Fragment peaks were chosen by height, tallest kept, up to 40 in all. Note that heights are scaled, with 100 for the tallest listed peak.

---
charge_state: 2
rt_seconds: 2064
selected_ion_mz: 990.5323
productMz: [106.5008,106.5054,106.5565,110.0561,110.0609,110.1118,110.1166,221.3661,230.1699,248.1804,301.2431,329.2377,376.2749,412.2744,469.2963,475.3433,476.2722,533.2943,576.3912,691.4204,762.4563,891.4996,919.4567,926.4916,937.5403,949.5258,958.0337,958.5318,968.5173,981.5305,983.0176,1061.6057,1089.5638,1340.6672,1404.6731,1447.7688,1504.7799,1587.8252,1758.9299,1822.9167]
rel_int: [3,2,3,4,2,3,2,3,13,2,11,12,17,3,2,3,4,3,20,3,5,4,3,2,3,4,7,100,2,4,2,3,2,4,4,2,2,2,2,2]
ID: (+229.16)-VM(+15.99)GPMGTAVEADTVK(+229.16)
How sure: very high, 99%
Mass error: +1.4 ppm | Bond coverage: 10 of 14 | Source protein: Thiamine-binding protein (DQK91_14970, A0A6P1ZE65) | Organism: Oceanidesulfovibrio marinus | Measured neutral mass: 1979.050 Da | Peptide ends: one end was not made by the enzyme | Order not fixed by the main ion series: P4-T7, A8-V9
Fragment matches:
  230.17 whole tag
  301.24 a1
  329.24 b1
  376.27 y1
  412.27 b2-CH4SO
  469.30 b3-CH4SO
  475.34 y2
  476.27 b2
  533.29 b3
  576.39 y3
  691.42 y4
  762.46 y5
  891.50 y6
  919.46 b7
  926.49 b8-CH4SO
  958.53 parent-CH4SO^2+
  981.53 parent-H2O^2+
  1061.61 y8
  1089.56 b9
  1340.67 b12-CH4SO
  1404.67 b12
  1447.77 y12
  1504.78 y13
  1587.83 y14-CH4SO

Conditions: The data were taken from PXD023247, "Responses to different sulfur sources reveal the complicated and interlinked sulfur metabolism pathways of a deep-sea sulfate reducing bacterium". The sample originates from Oceanidesulfovibrio marinus. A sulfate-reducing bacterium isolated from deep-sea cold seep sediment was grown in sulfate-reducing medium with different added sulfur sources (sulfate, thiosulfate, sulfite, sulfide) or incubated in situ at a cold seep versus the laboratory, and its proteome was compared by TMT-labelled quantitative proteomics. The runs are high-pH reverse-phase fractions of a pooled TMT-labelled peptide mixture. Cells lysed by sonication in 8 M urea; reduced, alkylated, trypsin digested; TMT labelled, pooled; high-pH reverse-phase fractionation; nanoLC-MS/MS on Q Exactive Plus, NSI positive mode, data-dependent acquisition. Sample conditions: run type: fraction series; strain: CS1; material: cells. Cleavage enzyme: trypsin. The spectra come from Q Exactive Plus, and fragmentation was by HCD.